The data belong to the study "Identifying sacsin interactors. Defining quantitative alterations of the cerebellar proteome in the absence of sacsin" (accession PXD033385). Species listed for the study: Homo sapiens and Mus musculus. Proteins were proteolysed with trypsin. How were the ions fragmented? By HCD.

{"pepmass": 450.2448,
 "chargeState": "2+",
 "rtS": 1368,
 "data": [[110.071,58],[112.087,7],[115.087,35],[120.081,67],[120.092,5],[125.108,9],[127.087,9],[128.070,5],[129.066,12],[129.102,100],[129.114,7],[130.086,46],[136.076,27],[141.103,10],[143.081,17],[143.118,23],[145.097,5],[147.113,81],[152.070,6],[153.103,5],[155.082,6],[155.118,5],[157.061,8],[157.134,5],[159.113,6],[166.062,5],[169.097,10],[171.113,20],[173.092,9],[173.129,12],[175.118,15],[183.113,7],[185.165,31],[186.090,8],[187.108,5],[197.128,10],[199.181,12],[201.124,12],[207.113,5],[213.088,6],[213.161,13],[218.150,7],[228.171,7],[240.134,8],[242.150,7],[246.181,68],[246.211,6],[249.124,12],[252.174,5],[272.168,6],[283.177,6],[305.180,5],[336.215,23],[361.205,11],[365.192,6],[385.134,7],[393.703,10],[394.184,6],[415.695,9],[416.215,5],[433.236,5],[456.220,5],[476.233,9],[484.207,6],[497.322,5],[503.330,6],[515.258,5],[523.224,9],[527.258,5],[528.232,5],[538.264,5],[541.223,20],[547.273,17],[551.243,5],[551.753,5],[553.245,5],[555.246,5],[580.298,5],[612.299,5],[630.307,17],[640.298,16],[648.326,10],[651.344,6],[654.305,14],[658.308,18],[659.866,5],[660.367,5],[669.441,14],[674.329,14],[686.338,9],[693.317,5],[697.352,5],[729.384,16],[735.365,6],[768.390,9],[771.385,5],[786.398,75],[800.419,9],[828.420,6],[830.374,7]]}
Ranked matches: {"LGVT[-18.0106]ADDVK": "90%"}
Modifications: dehydration on T4 | Elemental formula: C39H66N10O14 | Error: -1.1 ppm | Backbone bonds with an ion: 8 of 8 | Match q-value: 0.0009 | Source protein: Malate dehydrogenase, cytoplasmic (Mdh1, P14152) | Protein positions: 171-179 | Protein's organism: Mus musculus
Marked peaks: 147.11 [y1] | 246.18 [y2] | 361.21 [y3] | 476.23 [y4] | 547.27 [y5] | 630.31 [y6] | 729.38 [y7] | 365.19 [y7++] | 786.40 [y8] | 393.70 [y8++] | 171.11 [b2] | 654.31 [b7] | 129.10 [y1-H2O] | 130.09 [y1-NH3] | 228.17 [y2-H2O] | 612.30 [y6-H2O] | 768.39 [y8-H2O] | 153.10 [b2-H2O] | 252.17 [b3-H2O] | 735.37 [b8-H2O] | 143.12 [a2] | 240.13 [internal-GVT[-18.0106]] | 385.13 [internal-T[-18.0106]ADD]